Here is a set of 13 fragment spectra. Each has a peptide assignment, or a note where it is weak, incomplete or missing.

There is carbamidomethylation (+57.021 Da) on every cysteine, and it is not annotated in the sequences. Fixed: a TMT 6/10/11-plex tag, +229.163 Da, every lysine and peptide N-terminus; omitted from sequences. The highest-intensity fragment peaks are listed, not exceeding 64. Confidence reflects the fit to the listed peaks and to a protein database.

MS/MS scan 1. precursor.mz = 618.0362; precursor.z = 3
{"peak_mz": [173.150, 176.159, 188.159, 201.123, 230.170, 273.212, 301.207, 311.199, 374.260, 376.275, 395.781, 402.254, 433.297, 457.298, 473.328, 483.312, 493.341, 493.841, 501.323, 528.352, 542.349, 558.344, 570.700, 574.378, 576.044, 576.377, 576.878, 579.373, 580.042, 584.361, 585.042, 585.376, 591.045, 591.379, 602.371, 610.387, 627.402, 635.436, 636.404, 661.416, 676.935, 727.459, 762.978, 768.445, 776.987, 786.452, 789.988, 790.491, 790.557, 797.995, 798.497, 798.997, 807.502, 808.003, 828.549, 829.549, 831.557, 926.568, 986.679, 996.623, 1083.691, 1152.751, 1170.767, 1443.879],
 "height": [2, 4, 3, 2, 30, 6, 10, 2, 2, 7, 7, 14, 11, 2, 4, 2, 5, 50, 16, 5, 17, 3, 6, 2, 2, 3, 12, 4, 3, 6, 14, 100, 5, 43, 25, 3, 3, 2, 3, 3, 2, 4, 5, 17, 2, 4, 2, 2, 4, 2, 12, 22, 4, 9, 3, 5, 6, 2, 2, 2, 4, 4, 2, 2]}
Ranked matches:
1) ATVTPS[Phospho]PVKGK, probability 99%
Molecular formula: C72[13C]12H146N16[15N]3O24P | Neutral mass: 1851.087 Da
Annotated peaks: {"201.123": "int. TV", "230.170": "cleaved tag", "273.212": "a1", "301.207": "b1", "374.260": "a2", "376.275": "y1", "395.781": "y3(2+)", "402.254": "b2", "433.297": "y2", "473.328": "a3", "483.312": "b3-H2O", "493.841": "y5(2+)", "501.323": "b3", "528.352": "y6-H3PO4(2+)", "574.378": "a4", "576.878": "y7-H3PO4(2+)", "584.361": "b4-H2O", "585.376": "precursor-H3PO4(3+)", "602.371": "b4", "627.402": "y8-H3PO4(2+)", "661.416": "b9-H3PO4(2+)", "676.935": "y9-H3PO4(2+)", "727.459": "y10-H3PO4(2+)", "768.445": "b6-H3PO4", "790.557": "y3", "986.679": "y5", "1152.751": "y7-H3PO4"}

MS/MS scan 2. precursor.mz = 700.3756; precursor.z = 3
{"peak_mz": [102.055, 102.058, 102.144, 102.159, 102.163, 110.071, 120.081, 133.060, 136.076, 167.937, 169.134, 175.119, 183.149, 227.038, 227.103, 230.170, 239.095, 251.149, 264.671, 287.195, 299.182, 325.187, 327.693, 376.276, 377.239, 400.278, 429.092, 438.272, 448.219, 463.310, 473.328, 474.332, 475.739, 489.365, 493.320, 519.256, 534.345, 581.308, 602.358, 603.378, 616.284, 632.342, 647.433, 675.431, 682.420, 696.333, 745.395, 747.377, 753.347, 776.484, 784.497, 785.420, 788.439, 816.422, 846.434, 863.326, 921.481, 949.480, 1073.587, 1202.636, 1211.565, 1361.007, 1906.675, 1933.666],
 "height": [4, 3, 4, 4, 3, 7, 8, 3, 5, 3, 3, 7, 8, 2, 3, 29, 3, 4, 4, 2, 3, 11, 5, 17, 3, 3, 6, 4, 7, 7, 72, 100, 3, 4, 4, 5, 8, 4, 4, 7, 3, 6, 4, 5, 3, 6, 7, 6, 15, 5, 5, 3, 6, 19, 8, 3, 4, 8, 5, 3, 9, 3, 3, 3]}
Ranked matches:
1) GLQCGAPLNLVDLAGSER, probability 90%
Molecular formula: C86[13C]4H152N25[15N]O29S | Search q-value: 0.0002 | Neutral mass: 2098.105 Da
Annotated peaks: {"102.055": "imm(E)", "175.119": "y1", "230.170": "cleaved tag", "287.195": "b1", "400.278": "b2", "448.219": "y4", "519.256": "y5", "632.342": "y6", "745.395": "b5", "747.377": "y7", "788.439": "a6", "816.422": "b6", "846.434": "y8", "1073.587": "y10"}

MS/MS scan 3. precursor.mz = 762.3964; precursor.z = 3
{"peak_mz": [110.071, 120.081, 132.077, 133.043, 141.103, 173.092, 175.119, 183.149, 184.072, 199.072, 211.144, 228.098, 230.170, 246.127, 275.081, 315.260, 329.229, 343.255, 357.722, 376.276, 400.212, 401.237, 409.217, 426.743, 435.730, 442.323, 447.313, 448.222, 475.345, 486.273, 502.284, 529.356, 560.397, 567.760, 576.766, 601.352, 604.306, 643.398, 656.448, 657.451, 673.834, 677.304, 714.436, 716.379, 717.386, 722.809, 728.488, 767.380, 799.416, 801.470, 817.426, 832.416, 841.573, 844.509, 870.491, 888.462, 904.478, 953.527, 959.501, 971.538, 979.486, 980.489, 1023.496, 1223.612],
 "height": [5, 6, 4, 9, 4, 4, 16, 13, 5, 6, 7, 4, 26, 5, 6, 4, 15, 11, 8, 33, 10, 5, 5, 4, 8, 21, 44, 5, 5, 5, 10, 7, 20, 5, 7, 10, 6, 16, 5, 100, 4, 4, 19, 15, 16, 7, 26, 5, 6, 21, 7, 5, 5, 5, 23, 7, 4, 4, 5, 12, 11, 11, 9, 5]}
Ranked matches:
1) IVSNASS[Phospho]TTNCLAPLAK, probability 75%
2) IVSNASST[Phospho]TNCLAPLAK, probability 15%
Neutral mass: 2284.167 Da
Annotated peaks, assuming the first: {"133.043": "imm(C(cam))", "183.149": "int. PL-CO", "211.144": "int. PL", "230.170": "cleaved tag", "275.081": "int. NC", "315.260": "a1", "329.229": "y4(2+)", "343.255": "b1", "376.276": "y1", "442.323": "b2", "447.313": "y2", "529.356": "b3", "560.397": "y3", "643.398": "b4", "657.451": "y4", "714.436": "b5", "728.488": "y5", "801.470": "b6", "841.573": "y6", "870.491": "b7-H3PO4", "971.538": "b8-H3PO4"}

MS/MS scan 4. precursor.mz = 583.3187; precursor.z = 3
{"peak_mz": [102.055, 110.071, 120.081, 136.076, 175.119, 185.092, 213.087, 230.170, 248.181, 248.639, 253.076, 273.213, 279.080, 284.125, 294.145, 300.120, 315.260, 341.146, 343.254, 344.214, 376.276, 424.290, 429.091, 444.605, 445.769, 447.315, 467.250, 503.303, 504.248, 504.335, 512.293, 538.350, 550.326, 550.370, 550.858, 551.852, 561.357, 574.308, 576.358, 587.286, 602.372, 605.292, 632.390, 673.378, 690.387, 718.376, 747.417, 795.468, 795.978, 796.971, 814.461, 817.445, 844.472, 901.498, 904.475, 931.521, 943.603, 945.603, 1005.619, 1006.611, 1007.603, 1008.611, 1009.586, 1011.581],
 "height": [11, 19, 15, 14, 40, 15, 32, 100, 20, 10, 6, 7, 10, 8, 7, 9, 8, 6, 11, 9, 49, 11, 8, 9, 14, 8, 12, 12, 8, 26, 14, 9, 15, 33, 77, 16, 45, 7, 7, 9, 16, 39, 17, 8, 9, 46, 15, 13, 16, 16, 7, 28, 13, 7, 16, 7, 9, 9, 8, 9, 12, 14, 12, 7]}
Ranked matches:
1) NCTIVSPDAGGAK, probability 99%
Molecular formula: C68[13C]8H128N18[15N]2O24S | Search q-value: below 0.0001 | Neutral mass: 1746.934 Da
Annotated peaks: {"230.170": "cleaved tag", "284.125": "int. PDA", "300.120": "int. SPD", "341.146": "int. PDAG", "344.214": "b1", "376.276": "y1", "447.315": "y2", "504.248": "b2", "504.335": "y3", "561.357": "y4", "587.286": "b3-H2O", "605.292": "b3", "632.390": "y5", "718.376": "b4", "747.417": "y6", "817.445": "b5", "844.472": "y7", "904.475": "b6"}

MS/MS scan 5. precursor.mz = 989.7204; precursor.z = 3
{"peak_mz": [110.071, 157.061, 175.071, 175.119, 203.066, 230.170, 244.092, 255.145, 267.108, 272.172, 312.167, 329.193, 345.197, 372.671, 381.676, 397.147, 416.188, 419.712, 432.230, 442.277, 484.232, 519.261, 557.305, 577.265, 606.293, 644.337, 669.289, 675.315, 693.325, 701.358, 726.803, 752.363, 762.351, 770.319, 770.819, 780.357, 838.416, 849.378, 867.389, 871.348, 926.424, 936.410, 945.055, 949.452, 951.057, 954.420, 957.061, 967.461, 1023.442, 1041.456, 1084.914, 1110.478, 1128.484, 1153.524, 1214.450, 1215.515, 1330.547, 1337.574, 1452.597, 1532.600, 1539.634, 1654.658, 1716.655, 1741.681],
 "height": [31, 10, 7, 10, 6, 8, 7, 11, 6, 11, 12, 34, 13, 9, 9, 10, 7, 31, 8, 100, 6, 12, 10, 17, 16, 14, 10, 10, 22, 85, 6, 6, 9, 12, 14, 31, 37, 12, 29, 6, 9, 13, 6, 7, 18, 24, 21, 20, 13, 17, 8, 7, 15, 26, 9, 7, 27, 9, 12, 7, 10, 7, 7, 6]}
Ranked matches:
1) DSSSSSSSSSSDSDS[Phospho]DGEEHGSDIGPR, probability 99%
Molecular formula: C106[13C]4H173N33[15N]O60P | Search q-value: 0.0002 | Neutral mass: 2966.139 Da
Annotated peaks: {"110.071": "imm(H)", "157.061": "int. SS-H2O", "175.071": "int. SS", "175.119": "y1", "203.066": "int. SD", "230.170": "cleaved tag", "255.145": "y2-NH3", "267.108": "int. EH", "272.172": "y2", "312.167": "y3-NH3", "329.193": "y3", "345.197": "b1", "397.147": "int. HGSD", "419.712": "y8(2+)", "432.230": "b2", "442.277": "y4", "484.232": "y9(2+)", "519.261": "b3", "557.305": "y5", "577.265": "y11(2+)", "606.293": "b4", "644.337": "y6", "669.289": "y13-H3PO4(2+)", "675.315": "b5-H2O", "693.325": "b5", "701.358": "y7", "726.803": "y14-H3PO4(2+)", "752.363": "a6", "762.351": "b6-H2O", "770.319": "y15-H3PO4(2+)", "770.819": "y15-H3PO4(2+) isotope", "780.357": "b6", "838.416": "y8", "849.378": "b7-H2O", "867.389": "b7", "871.348": "y17-H3PO4(2+)", "926.424": "a8", "936.410": "b8-H2O", "949.452": "y9-H2O", "954.420": "b8", "957.061": "precursor-H3PO4(3+)", "967.461": "y9", "1023.442": "b9-H2O", "1041.456": "b9", "1084.914": "b20-H3PO4(2+)", "1110.478": "b10-H2O", "1128.484": "b10", "1153.524": "y11", "1214.450": "b23-H3PO4(2+)", "1215.515": "b11", "1330.547": "b12", "1337.574": "y13-H3PO4", "1452.597": "y14-H3PO4", "1532.600": "b14", "1539.634": "y15-H3PO4", "1654.658": "y16-H3PO4", "1716.655": "b16-H3PO4", "1741.681": "y17-H3PO4"}

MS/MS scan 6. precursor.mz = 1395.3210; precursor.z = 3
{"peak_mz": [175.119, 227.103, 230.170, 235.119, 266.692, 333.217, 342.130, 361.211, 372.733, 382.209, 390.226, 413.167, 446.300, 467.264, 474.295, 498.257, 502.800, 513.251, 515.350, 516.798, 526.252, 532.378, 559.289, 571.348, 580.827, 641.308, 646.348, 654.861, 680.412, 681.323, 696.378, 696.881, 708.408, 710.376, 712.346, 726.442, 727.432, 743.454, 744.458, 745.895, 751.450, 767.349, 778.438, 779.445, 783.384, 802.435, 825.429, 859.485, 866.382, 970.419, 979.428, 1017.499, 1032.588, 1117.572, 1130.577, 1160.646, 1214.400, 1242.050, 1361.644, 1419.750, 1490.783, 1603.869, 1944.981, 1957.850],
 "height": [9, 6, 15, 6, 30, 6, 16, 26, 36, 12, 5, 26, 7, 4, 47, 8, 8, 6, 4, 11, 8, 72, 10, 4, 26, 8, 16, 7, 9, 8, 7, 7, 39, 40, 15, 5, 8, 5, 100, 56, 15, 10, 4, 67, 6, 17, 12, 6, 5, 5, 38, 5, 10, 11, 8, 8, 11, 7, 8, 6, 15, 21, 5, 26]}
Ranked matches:
1) MLPHAPGVQMQAIPEDAIPEES[Phospho]GDEDEEDPDKR, probability 99%
Molecular formula: C168[13C]8H278N43[15N]2O66PS2 | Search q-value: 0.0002 | Neutral mass: 4182.941 Da
Annotated peaks: {"175.119": "y1", "227.103": "int. PE", "230.170": "cleaved tag", "235.119": "int. PH", "266.692": "y2(2+)", "333.217": "a1", "342.130": "int. PED", "361.211": "b1", "372.733": "y4(2+)", "382.209": "int. PGVQ", "390.226": "b5(2+)", "413.167": "int. PEDA", "446.300": "a2", "467.264": "b7(2+)", "474.295": "b2", "513.251": "int. PGVQM", "515.350": "y2-NH3", "516.798": "b8(2+)", "526.252": "int. PEDAI", "532.378": "y2", "559.289": "y7(2+)", "571.348": "b3", "580.827": "b9(2+)", "641.308": "int. PGVQMQ", "646.348": "b10(2+)", "680.412": "a4", "681.323": "y9(2+)", "708.408": "b4", "710.376": "b11(2+)", "726.442": "y4-H2O", "727.432": "y4-NH3", "744.458": "y4", "745.895": "b12(2+)", "751.450": "a5", "767.349": "y11(2+)", "779.445": "b5", "802.435": "b13(2+)", "859.485": "y5", "866.382": "y13-H3PO4(2+)", "979.428": "y15-H3PO4(2+)", "1032.588": "b8", "1117.572": "y7", "1160.646": "b9", "1242.050": "y20-H3PO4(2+)", "1361.644": "y9", "1419.750": "b11", "1490.783": "b12", "1603.869": "b13", "1944.981": "b16", "1957.850": "y15-H3PO4"}

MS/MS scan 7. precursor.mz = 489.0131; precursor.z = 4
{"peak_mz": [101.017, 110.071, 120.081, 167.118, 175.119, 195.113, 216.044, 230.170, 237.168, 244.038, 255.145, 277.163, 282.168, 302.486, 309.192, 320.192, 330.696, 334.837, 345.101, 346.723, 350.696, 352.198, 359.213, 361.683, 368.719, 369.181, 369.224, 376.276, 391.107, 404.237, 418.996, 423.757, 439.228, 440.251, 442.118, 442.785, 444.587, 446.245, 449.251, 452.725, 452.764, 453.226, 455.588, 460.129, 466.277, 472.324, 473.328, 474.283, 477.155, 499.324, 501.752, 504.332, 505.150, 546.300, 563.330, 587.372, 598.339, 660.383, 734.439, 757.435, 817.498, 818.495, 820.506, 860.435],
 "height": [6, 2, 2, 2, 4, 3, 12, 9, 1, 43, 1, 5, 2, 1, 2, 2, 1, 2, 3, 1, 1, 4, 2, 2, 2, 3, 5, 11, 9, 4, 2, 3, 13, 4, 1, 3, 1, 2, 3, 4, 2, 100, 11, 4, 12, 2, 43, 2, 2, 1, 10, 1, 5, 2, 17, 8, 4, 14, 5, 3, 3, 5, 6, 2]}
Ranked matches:
1) RSPS[Phospho]PAPPPPPPPPPR, probability 60%
2) RS[Phospho]PSPAPPPPPPPPPR, probability 35%
Neutral mass: 1952.023 Da
Annotated peaks, assuming the first: {"167.118": "int. PP-CO", "175.119": "y1", "195.113": "int. PP", "230.170": "cleaved tag", "255.145": "y2-NH3", "282.168": "y5(2+)", "320.192": "b4-H3PO4(2+)", "330.696": "y6(2+)", "352.198": "y3-NH3", "368.719": "b5-H3PO4(2+)", "369.181": "b4(2+)", "369.224": "y3", "404.237": "b6-H3PO4(2+)", "449.251": "y4-NH3", "452.764": "b7-H3PO4(2+)", "453.226": "b6(2+)", "466.277": "y4", "501.752": "b7(2+)", "546.300": "y5-NH3", "563.330": "y5", "598.339": "b10-H3PO4(2+)", "660.383": "y6", "757.435": "y7"}

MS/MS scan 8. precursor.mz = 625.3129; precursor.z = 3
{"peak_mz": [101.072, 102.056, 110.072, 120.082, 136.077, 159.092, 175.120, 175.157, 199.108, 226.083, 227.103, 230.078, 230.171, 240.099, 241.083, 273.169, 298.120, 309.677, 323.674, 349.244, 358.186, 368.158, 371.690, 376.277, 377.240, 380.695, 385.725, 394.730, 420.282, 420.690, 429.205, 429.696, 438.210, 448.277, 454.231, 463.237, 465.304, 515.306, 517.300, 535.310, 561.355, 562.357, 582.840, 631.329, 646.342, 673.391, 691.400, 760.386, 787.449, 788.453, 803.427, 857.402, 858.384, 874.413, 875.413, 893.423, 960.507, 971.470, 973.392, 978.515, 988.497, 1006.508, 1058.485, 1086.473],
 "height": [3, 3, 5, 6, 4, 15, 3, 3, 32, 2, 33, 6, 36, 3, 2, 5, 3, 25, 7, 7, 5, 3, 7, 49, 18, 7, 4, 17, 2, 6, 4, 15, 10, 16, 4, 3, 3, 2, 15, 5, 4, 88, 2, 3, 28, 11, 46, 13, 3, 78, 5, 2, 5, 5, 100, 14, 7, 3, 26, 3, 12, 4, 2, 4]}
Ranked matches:
1) FAS[Phospho]ENDLPEWK, probability 99%
Molecular formula: C77[13C]8H127N16[15N]2O27P | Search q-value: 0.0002 | Neutral mass: 1872.917 Da
Annotated peaks: {"102.056": "imm(E)", "120.082": "imm(F)", "159.092": "imm(W)", "199.108": "int. PE-CO", "227.103": "int. PE", "230.078": "int. ND", "230.171": "cleaved tag", "273.169": "y2-NH3(2+)", "349.244": "a1", "376.277": "y1", "377.240": "b1", "385.725": "y4-H2O(2+)", "394.730": "y4(2+)", "420.282": "a2", "448.277": "b2", "517.300": "b3-H3PO4", "562.357": "y2", "646.342": "b4-H3PO4", "673.391": "y3-H2O", "691.400": "y3", "760.386": "b5-H3PO4", "788.453": "y4", "875.413": "b6-H3PO4", "973.392": "b6", "988.497": "b7-H3PO4", "1058.485": "a7", "1086.473": "b7"}

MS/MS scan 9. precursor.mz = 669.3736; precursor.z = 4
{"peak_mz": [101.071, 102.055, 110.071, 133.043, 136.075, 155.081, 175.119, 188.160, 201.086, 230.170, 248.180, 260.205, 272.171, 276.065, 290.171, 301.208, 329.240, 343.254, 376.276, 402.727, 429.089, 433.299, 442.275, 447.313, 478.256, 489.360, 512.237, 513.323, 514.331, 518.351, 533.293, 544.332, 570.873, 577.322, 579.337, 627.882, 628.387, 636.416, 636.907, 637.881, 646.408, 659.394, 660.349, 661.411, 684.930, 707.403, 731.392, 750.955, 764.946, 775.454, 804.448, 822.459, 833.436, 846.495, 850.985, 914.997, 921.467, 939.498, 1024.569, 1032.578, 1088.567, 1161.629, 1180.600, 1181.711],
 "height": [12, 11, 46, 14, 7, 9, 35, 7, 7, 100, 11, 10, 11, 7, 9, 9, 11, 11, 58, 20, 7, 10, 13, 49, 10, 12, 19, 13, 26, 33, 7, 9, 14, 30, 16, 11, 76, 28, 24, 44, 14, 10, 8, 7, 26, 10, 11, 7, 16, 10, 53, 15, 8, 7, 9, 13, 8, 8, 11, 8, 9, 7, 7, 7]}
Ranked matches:
1) EKTPLIDLCDGQAEQAAK, probability 99%
Molecular formula: C107[13C]12H199N26[15N]3O37S | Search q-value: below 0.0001 | Neutral mass: 2673.465 Da
Annotated peaks: {"101.071": "imm(Q)", "102.055": "imm(E)", "133.043": "imm(C(cam))", "230.170": "cleaved tag", "376.276": "y1", "447.313": "y2", "514.331": "b5(2+)", "518.351": "y3", "570.873": "b6(2+)", "628.387": "b7(2+)", "646.408": "y4", "684.930": "b8(2+)", "764.946": "b9(2+)", "775.454": "y5", "822.459": "b10(2+)", "846.495": "y6", "914.997": "b12(2+)"}

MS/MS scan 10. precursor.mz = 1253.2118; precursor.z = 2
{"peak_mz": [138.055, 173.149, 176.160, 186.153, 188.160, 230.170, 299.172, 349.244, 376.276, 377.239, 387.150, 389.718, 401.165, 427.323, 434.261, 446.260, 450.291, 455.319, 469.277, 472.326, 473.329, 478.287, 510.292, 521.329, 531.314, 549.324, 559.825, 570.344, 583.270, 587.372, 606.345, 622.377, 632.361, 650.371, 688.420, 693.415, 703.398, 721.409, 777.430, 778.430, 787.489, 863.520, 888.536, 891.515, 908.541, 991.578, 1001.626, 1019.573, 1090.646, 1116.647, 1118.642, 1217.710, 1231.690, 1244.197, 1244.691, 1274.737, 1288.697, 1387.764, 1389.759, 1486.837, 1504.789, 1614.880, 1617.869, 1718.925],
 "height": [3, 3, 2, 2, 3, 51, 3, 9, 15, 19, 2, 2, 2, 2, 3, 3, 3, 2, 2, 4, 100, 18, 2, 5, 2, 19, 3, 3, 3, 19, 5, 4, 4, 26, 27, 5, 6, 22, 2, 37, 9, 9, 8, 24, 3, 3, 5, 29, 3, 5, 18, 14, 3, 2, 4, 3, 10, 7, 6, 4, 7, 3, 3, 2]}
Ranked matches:
1) FTATAGIQVVGDDLTVTNPK, probability 90%
Molecular formula: C106[13C]8H187N25[15N]2O35 | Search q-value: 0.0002 | Neutral mass: 2504.409 Da
Annotated peaks: {"230.170": "cleaved tag", "299.172": "int. GIQ", "349.244": "a1", "376.276": "y1", "377.239": "b1", "387.150": "int. VGDD", "401.165": "int. GDDL", "450.291": "a2", "455.319": "y2-H2O", "473.329": "y2", "478.287": "b2", "521.329": "a3", "531.314": "b3-H2O", "549.324": "b3", "570.344": "y3-NH3", "587.372": "y3", "622.377": "a4", "632.361": "b4-H2O", "650.371": "b4", "688.420": "y4", "693.415": "a5", "703.398": "b5-H2O", "721.409": "b5", "778.430": "b6", "787.489": "y5", "863.520": "a7", "888.536": "y6", "891.515": "b7", "991.578": "a8", "1001.626": "y7", "1019.573": "b8", "1090.646": "a9", "1116.647": "y8", "1118.642": "b9", "1217.710": "b10", "1244.197": "precursor-H2O(2+)", "1244.691": "precursor-NH3(2+)", "1274.737": "b11", "1288.697": "y10", "1387.764": "y11", "1389.759": "b12", "1486.837": "y12", "1504.789": "b13", "1614.880": "y13", "1617.869": "b14", "1718.925": "b15"}

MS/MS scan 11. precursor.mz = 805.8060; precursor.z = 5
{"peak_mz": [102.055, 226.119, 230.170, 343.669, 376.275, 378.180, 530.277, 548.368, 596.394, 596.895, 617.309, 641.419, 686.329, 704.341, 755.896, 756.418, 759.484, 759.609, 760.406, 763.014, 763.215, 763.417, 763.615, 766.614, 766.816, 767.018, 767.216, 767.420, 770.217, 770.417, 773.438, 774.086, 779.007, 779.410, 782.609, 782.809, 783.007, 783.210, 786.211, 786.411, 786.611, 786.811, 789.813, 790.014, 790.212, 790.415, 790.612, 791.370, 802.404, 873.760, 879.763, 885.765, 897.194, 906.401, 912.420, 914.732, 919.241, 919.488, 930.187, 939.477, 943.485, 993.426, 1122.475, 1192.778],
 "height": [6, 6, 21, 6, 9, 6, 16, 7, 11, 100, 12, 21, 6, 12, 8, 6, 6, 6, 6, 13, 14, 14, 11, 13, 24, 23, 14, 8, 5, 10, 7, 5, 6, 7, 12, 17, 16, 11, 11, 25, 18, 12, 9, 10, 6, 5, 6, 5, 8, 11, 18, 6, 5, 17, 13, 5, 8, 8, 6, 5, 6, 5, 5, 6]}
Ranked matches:
1) AGGDSSSDSESSSS[Phospho]EEEKKT[Phospho]PPKPPAK, probability 15%
2) AGGDSSSDSESS[Phospho]SSEEEKKT[Phospho]PPKPPAK, probability 15%
3) AGGDSSSDSESSS[Phospho]SEEEKKT[Phospho]PPKPPAK, probability 15%
4) AGGDSSSDSES[Phospho]SSSEEEKKT[Phospho]PPKPPAK, probability 10%
Neutral mass: 4023.994 Da
Annotated peaks, assuming the first: {"102.055": "imm(E)", "230.170": "cleaved tag", "376.275": "y1", "530.277": "b4", "548.368": "y6(2+)", "596.895": "y7(2+)", "617.309": "b5", "641.419": "y4", "686.329": "b6-H2O", "704.341": "b6", "782.809": "y12(3+)", "786.211": "precursor-H3PO4(5+)", "786.411": "precursor-H3PO4(5+) isotope", "786.611": "precursor-H3PO4(5+) 2nd isotope", "786.811": "precursor-H3PO4(5+) 3rd isotope", "791.370": "b7", "802.404": "precursor-NH3(5+)", "906.401": "b8", "993.426": "b9", "1122.475": "b10", "1192.778": "y7"}

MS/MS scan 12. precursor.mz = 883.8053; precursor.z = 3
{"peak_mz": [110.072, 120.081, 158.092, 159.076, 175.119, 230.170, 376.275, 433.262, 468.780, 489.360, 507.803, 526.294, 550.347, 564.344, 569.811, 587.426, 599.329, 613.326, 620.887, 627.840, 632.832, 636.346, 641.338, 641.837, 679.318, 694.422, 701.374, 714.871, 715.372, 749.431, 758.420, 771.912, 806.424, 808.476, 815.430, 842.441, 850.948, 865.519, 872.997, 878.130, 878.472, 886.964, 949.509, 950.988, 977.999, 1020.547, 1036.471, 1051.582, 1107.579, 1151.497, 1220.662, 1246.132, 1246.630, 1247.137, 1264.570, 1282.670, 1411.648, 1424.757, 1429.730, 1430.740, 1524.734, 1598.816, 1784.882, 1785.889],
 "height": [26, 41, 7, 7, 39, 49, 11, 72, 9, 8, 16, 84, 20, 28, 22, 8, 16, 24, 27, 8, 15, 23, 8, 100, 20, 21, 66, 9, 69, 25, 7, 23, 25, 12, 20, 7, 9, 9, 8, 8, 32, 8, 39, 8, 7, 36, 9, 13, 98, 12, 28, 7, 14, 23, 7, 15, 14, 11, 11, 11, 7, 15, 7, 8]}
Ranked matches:
1) KYDADSSGFISAAELSNFLR, probability 99%
Molecular formula: C113[13C]8H187N27[15N]2O37 | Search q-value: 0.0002 | Neutral mass: 2648.394 Da
Annotated peaks: {"120.081": "imm(F)", "158.092": "y1-NH3", "159.076": "int. SA", "175.119": "y1", "230.170": "cleaved tag", "433.262": "b3(2+)", "468.780": "b4(2+)", "526.294": "b5(2+)", "569.811": "b6(2+)", "587.426": "b1", "613.326": "b7(2+)", "632.832": "b8-H2O(2+)", "636.346": "y5", "641.837": "b8(2+)", "715.372": "b9(2+)", "749.431": "y6", "771.912": "b10(2+)", "806.424": "b11-H2O(2+)", "815.430": "b11(2+)", "842.441": "b12-NH3(2+)", "850.948": "b12(2+)", "865.519": "b3", "878.130": "precursor-NH3(3+)", "878.472": "y7", "949.509": "y8", "950.988": "b14(2+)", "1020.547": "y9", "1051.582": "b5", "1107.579": "y10", "1220.662": "y11", "1282.670": "b8", "1424.757": "y13", "1429.730": "b9", "1430.740": "b9 isotope", "1598.816": "y15", "1784.882": "y17", "1785.889": "y17 isotope"}

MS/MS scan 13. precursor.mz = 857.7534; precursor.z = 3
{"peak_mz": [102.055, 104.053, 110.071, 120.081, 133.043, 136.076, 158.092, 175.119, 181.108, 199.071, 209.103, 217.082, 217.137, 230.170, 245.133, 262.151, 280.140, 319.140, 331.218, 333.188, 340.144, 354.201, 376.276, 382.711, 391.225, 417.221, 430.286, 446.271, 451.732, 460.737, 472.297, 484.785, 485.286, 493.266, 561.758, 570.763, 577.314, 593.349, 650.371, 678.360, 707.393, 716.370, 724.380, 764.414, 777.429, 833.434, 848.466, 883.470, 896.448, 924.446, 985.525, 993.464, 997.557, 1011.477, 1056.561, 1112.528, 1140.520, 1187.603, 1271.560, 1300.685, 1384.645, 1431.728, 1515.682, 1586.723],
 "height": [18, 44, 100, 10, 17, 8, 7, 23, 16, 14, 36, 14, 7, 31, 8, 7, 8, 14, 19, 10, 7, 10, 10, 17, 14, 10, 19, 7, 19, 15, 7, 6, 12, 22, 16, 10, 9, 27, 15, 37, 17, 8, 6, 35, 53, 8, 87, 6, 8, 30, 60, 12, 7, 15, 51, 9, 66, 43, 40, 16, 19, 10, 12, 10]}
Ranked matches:
1) TVYGGGCSEMLMAHAVTMLASR, probability 99%
Molecular formula: C105[13C]4H180N29[15N]O33S4 | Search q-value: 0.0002 | Neutral mass: 2570.238 Da
Annotated peaks: {"102.055": "imm(E)", "104.053": "imm(M)", "110.071": "imm(H)", "133.043": "imm(C(cam))", "136.076": "imm(Y)", "158.092": "y1-NH3", "175.119": "y1", "181.108": "int. AH-CO", "199.071": "int. SE-H2O", "209.103": "int. AH", "217.082": "int. SE", "217.137": "int. ML-CO", "230.170": "cleaved tag", "245.133": "int. ML", "262.151": "y2", "280.140": "int. AHA", "331.218": "b1", "333.188": "y3", "340.144": "int. MAH", "430.286": "b2", "446.271": "y4", "493.266": "y9(2+)", "577.314": "y5", "593.349": "b3", "650.371": "b4", "678.360": "y6", "707.393": "b5", "716.370": "y13(2+)", "764.414": "b6", "777.429": "y7", "848.466": "y8", "896.448": "a7", "924.446": "b7", "985.525": "y9", "993.464": "b8-H2O", "1011.477": "b8", "1056.561": "y10", "1112.528": "a9", "1140.520": "b9", "1187.603": "y11", "1271.560": "b10", "1300.685": "y12", "1384.645": "b11", "1431.728": "y13", "1515.682": "b12", "1586.723": "b13"}

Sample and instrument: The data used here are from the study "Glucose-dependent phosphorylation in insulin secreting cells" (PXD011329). Organism(s): Rattus norvegicus. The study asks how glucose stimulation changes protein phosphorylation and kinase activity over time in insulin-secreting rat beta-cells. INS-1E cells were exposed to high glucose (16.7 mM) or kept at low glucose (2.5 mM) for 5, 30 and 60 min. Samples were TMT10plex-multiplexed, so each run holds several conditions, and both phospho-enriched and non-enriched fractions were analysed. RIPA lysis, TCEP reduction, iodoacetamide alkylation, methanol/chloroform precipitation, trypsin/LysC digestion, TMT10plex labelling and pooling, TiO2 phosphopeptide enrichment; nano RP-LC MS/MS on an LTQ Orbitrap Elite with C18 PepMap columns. The digestion used trypsin. Measured on LTQ Orbitrap Elite.